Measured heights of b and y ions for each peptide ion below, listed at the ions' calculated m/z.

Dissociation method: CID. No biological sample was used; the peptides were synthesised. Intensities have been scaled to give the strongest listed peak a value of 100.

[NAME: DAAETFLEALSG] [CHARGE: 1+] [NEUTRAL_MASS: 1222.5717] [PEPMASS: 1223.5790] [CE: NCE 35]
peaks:
748.351, 4 [b(7)]
877.394, 7 [b(8)]
948.431, 38 [b(9)]
1061.515, 74 [b(10)]
1148.547, 100 [b(11)]
//

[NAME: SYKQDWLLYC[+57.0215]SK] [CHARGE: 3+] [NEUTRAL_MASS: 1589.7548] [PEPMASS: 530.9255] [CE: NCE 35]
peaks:
251.103, 3 [b(2)]
279.123, 3 [y(4)²⁺]
335.665, 30 [y(5)²⁺]
379.198, 5 [b(3)]
392.207, 18 [y(6)²⁺]
394.175, 11 [y(3)]
404.685, 29 [b(6)²⁺]
461.227, 83 [b(7)²⁺]
485.247, 3 [y(7)²⁺]
507.256, 1 [b(4)]
517.769, 76 [b(8)²⁺]
557.239, 89 [y(4)]
599.301, 6 [b(9)²⁺]
622.283, 3 [b(5)]
670.323, 100 [y(5)]
679.316, 2 [b(10)²⁺]
722.832, 2 [b(11)²⁺]
783.407, 16 [y(6)]
808.362, 21 [b(6)]
921.446, 20 [b(7)]
//

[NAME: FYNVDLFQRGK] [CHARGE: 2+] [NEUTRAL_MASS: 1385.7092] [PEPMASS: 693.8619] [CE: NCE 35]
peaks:
311.139, 14 [b(2)]
360.235, 12 [y(3)]
425.182, 30 [b(3)]
432.240, 3 [y(7)²⁺]
481.775, 4 [y(8)²⁺]
488.294, 18 [y(4)]
524.250, 11 [b(4)]
538.796, 57 [y(9)²⁺]
592.298, 2 [b(9)²⁺]
620.809, 28 [b(10)²⁺]
635.362, 76 [y(5)]
639.277, 31 [b(5)]
748.446, 86 [y(6)]
752.361, 9 [b(6)]
863.473, 100 [y(7)]
899.430, 5 [b(7)]
962.542, 35 [y(8)]
1027.488, 3 [b(8)]
1076.585, 41 [y(9)]
1183.589, 12 [b(9)]
1239.648, 1 [y(10)]
1240.611, 6 [b(10)]
//

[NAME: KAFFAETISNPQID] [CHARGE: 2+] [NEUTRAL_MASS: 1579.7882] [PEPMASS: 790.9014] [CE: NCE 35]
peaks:
247.129, 2 [y(2)]
347.208, 2 [b(3)]
375.187, 2 [y(3)]
398.205, 1 [b(7)²⁺]
454.747, 3 [b(8)²⁺]
472.240, 40 [y(4)]
494.276, 5 [b(4)]
555.285, 4 [b(10)²⁺]
565.313, 5 [b(5)]
586.283, 7 [y(5)]
603.811, 3 [b(11)²⁺]
667.841, 29 [b(12)²⁺]
673.315, 21 [y(6)]
694.356, 18 [b(6)]
724.383, 100 [b(13)²⁺]
887.447, 7 [y(8)]
908.488, 28 [b(8)]
995.520, 9 [b(9)]
1016.490, 4 [y(9)]
1087.527, 3 [y(10)]
1109.563, 50 [b(10)]
1206.615, 3 [b(11)]
1234.595, 2 [y(11)]
1334.674, 11 [b(12)]
//

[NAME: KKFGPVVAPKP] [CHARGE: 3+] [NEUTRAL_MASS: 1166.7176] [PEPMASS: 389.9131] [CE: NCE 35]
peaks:
116.071, 21 [y(1)]
129.102, 17 [b(2)²⁺]
171.113, 5 [y(3)²⁺]
206.631, 5 [y(4)²⁺]
231.147, 1 [b(4)²⁺]
244.166, 7 [y(2)]
256.166, 8 [y(5)²⁺]
257.197, 4 [b(2)]
279.674, 3 [b(5)²⁺]
305.700, 2 [y(6)²⁺]
329.208, 27 [b(6)²⁺]
341.218, 32 [y(3)]
354.226, 9 [y(7)²⁺]
378.742, 22 [b(7)²⁺]
382.737, 3 [y(8)²⁺]
404.266, 2 [b(3)]
412.255, 28 [y(4)]
414.261, 15 [b(8)²⁺]
456.271, 4 [y(9)²⁺]
461.287, 4 [b(4)]
462.787, 11 [b(9)²⁺]
511.324, 44 [y(5)]
520.319, 15 [y(10)²⁺]
526.834, 100 [b(10)²⁺]
558.340, 1 [b(5)]
610.392, 3 [y(6)]
657.408, 5 [b(6)]
756.477, 5 [b(7)]
827.514, 14 [b(8)]
924.567, 1 [b(9)]
//

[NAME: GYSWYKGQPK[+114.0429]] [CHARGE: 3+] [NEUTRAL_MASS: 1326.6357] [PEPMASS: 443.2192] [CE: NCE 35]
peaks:
179.608, 6 [y(2)²⁺]
221.092, 18 [b(2)]
243.637, 4 [y(3)²⁺]
261.156, 3 [y(1)]
308.124, 9 [b(3)]
336.195, 2 [y(5)²⁺]
358.208, 46 [y(2)]
393.184, 2 [b(6)²⁺]
417.727, 21 [y(6)²⁺]
421.695, 8 [b(7)²⁺]
485.725, 16 [b(8)²⁺]
486.267, 11 [y(3)]
494.203, 4 [b(4)]
510.767, 22 [y(7)²⁺]
534.251, 2 [b(9)²⁺]
543.289, 12 [y(4)]
554.283, 100 [y(8)²⁺]
635.814, 1 [y(9)²⁺]
657.267, 2 [b(5)]
834.447, 2 [y(6)]
842.383, 2 [b(7)]
970.442, 2 [b(8)]
//

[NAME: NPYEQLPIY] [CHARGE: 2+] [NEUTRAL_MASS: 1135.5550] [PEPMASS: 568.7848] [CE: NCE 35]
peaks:
182.081, 78 [y(1)]
212.103, 6 [b(2)]
295.165, 29 [y(2)]
375.166, 4 [b(3)]
392.218, 33 [y(3)]
504.209, 12 [b(4)]
505.302, 14 [y(4)]
632.267, 4 [b(5)]
633.361, 4 [y(5)]
745.352, 41 [b(6)]
762.403, 14 [y(6)]
842.404, 29 [b(7)]
925.467, 4 [y(7)]
955.488, 100 [b(8)]
//

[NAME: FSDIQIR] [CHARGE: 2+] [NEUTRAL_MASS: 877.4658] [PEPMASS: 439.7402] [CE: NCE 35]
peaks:
175.119, 8 [y(1)]
235.108, 36 [b(2)]
288.203, 15 [y(2)]
350.135, 23 [b(3)]
366.206, 3 [y(6)²⁺]
416.262, 38 [y(3)]
463.219, 8 [b(4)]
529.346, 22 [y(4)]
591.277, 6 [b(5)]
644.373, 100 [y(5)]
704.361, 5 [b(6)]
731.405, 27 [y(6)]
//

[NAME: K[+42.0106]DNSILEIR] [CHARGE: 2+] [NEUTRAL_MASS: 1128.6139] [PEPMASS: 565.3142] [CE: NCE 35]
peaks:
175.119, 11 [y(1)]
286.140, 26 [b(2)]
288.203, 54 [y(2)]
400.183, 20 [b(3)]
417.246, 66 [y(3)]
487.215, 16 [b(4)]
530.330, 100 [y(4)]
600.299, 16 [b(5)]
643.414, 29 [y(5)]
713.383, 13 [b(6)]
730.446, 30 [y(6)]
842.425, 17 [b(7)]
844.489, 58 [y(7)]
955.509, 12 [b(8)]
959.516, 12 [y(8)]
//

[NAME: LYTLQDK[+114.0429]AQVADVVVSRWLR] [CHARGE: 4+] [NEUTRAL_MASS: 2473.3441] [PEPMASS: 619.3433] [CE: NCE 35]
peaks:
277.155, 7 [b(2)]
378.202, 5 [b(3)]
408.746, 1 [y(6)²⁺]
458.280, 4 [y(7)²⁺]
474.282, 3 [y(3)]
476.609, 4 [y(12)³⁺]
488.759, 2 [b(7)²⁺]
491.286, 2 [b(4)]
500.288, 4 [y(13)³⁺]
507.814, 9 [y(8)²⁺]
524.277, 4 [b(8)²⁺]
565.327, 17 [y(9)²⁺]
581.000, 25 [y(14)³⁺]
588.306, 5 [b(9)²⁺]
600.846, 46 [y(10)²⁺]
630.383, 6 [y(4)]
637.841, 4 [b(10)²⁺]
650.380, 28 [y(11)²⁺]
662.029, 5 [y(16)³⁺]
667.697, 2 [b(17)³⁺]
673.359, 2 [b(11)²⁺]
699.724, 15 [y(17)³⁺]
714.410, 19 [y(12)²⁺]
717.415, 2 [y(5)]
729.723, 2 [b(18)³⁺]
730.873, 3 [b(12)²⁺]
733.406, 100 [y(18)³⁺]
734.372, 74 [b(6)]
749.928, 17 [y(13)²⁺]
767.418, 2 [b(19)³⁺]
787.761, 23 [y(19)³⁺]
816.484, 6 [y(6)]
879.475, 1 [b(15)²⁺]
928.510, 3 [y(15)²⁺]
976.510, 2 [b(7)]
992.540, 2 [y(16)²⁺]
1047.547, 1 [b(8)]
//

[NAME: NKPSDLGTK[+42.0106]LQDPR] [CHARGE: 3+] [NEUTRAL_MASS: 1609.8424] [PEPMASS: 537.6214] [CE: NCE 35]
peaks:
175.119, 3 [y(1)]
243.145, 6 [b(2)]
258.132, 2 [y(4)²⁺]
272.172, 96 [y(2)]
314.674, 2 [y(5)²⁺]
356.685, 2 [b(7)²⁺]
387.199, 19 [y(3)]
399.727, 3 [y(6)²⁺]
407.209, 4 [b(8)²⁺]
427.230, 2 [b(4)]
450.251, 4 [y(7)²⁺]
478.762, 4 [y(8)²⁺]
492.261, 15 [b(9)²⁺]
515.257, 22 [y(4)]
542.257, 2 [b(5)]
548.803, 10 [b(10)²⁺]
612.833, 26 [b(11)²⁺]
628.341, 19 [y(5)]
655.341, 4 [b(6)]
670.346, 100 [b(12)²⁺]
684.859, 11 [y(12)²⁺]
712.362, 3 [b(7)]
718.873, 1 [b(13)²⁺]
798.447, 5 [y(6)]
813.410, 3 [b(8)]
983.516, 3 [b(9)]
1096.600, 1 [b(10)]
//

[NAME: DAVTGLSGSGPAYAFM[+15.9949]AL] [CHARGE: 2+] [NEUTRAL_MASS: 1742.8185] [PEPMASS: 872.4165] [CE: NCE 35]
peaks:
286.140, 3 [b(3)]
350.174, 10 [y(3)]
387.187, 10 [b(4)]
444.209, 7 [b(5)]
497.243, 17 [y(4)]
557.293, 62 [b(6)]
568.280, 28 [y(5)]
644.325, 31 [b(7)]
701.346, 21 [b(8)]
731.343, 38 [y(6)]
788.378, 45 [b(9)]
802.380, 10 [y(7)]
899.433, 24 [y(8)]
942.453, 7 [b(11)]
956.455, 38 [y(9)]
1013.490, 28 [b(12)]
1043.487, 10 [y(10)]
1100.508, 48 [y(11)]
1176.553, 48 [b(13)]
1187.540, 100 [y(12)]
1247.590, 28 [b(14)]
1300.624, 3 [y(13)]
1357.646, 17 [y(14)]
1394.659, 14 [b(15)]
1458.693, 21 [y(15)]
1541.694, 7 [b(16)]
//